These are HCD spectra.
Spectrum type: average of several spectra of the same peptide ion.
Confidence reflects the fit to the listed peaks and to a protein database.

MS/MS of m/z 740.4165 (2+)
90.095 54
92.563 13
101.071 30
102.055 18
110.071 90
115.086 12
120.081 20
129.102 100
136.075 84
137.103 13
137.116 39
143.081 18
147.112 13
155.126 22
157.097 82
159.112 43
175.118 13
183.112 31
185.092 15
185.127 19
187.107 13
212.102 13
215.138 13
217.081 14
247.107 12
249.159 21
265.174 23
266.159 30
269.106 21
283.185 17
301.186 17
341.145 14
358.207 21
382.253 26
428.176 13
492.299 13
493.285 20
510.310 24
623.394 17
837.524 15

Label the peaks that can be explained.
y1 +K(+8.01) at 155.126, y2 +Q at 283.185, y3 +V at 382.253, y4 +Q at 510.310, y5 +I at 623.394, y7 +TL at 837.524, b2 +GV at 157.097, y1-H2O at 137.116, y2-H2O at 265.174, y2-NH3 at 266.159, y4-H2O at 492.299, y4-NH3 at 493.285, a2 at 129.102, imm. Q at 101.071, imm. E at 102.055

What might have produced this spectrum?
GVAASEQTLIQVQK(+8.01), 99%

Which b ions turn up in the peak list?
b2.

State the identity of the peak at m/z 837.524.
Ion: y7. m/z: 837.524. Corresponds to the last 7 residues (TLIQVQK), charge 1+.

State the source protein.
Protein translocase subunit SecD (secD, P0AG90), residues 42 to 55.